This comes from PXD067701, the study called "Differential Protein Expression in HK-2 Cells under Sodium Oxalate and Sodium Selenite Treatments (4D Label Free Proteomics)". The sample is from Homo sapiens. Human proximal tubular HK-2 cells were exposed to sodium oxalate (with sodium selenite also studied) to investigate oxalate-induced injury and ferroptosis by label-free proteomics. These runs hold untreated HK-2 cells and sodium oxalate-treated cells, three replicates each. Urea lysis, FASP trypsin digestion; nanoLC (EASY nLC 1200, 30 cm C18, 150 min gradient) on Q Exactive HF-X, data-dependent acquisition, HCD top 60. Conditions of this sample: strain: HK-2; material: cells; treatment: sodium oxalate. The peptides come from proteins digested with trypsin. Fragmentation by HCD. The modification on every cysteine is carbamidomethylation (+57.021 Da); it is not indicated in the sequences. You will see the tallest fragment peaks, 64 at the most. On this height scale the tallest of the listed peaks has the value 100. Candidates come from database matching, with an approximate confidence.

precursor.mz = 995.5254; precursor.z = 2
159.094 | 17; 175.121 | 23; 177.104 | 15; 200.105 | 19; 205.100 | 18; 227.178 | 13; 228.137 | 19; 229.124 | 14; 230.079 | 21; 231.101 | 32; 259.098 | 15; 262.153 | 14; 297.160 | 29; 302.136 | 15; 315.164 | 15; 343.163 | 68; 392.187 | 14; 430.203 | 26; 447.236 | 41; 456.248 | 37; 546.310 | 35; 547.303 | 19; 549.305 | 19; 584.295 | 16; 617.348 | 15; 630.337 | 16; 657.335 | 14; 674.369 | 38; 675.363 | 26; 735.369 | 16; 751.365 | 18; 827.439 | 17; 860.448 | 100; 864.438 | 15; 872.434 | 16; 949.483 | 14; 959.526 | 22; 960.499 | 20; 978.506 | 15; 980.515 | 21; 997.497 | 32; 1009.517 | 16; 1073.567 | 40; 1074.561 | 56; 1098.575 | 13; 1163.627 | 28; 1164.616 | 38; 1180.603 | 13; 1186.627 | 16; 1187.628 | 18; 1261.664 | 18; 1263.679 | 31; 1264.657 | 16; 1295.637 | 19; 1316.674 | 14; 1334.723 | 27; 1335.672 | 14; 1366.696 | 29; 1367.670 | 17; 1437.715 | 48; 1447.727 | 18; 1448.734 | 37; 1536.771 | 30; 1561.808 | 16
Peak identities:
b_2 231.101
b_3 302.136
y_5 549.305
y_7 751.365
b_8 827.439
y_8 864.438
y_9-H2O 959.526
y_9-NH3 960.499
y_13-NH3 1316.674
y_14 1447.727
Match: TEAQLNAVDALIDSMSLAK [about even]
Precursor neutral mass: 1989.036 Da